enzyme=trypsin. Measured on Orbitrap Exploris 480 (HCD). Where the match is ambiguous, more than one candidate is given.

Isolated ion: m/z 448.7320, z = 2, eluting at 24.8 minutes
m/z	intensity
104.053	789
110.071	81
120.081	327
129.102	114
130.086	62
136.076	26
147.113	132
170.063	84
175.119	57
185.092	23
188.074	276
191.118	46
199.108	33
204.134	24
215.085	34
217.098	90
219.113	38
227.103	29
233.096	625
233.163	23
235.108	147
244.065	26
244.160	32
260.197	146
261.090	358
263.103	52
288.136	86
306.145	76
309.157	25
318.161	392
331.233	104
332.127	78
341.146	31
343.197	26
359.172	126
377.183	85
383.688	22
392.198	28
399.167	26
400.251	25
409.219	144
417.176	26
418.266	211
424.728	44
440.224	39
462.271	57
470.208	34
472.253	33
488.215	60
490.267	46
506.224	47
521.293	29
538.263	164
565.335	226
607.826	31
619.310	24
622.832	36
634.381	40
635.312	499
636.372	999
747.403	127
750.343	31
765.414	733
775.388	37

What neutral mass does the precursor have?
The m/z less the proton mass (1.00728), all multiplied by 2, is 895.449 Da.

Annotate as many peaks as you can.
- y1 +K, 147.113
- y2 +L, 260.197
- y3 +A, 331.233
- y4 +S, 418.266
- y5 +F, 565.335
- y6 +A, 636.372
- y7 +E, 765.414
- b2 +ME, 261.090
- b3 +A, 332.127
- b7, 750.343
- y1-H2O, 129.102
- y1-NH3, 130.086
- y4-H2O, 400.251
- y7-H2O, 747.403
- a2, 233.096
- int. AF-CO, 191.118
- int. FS-H2O, 217.098
- int. AF, 219.113
- int. FS, 235.108
- int. AFS-H2O, 288.136
- int. AFS, 306.145
- int. AFSA, 377.183
- Imm-M, 104.053
- Imm-F, 120.081

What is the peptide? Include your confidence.
MEAFSALK, 99%

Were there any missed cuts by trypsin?
None present.

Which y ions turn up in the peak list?
y1, y2, y3, y4, y5, y6 and y7.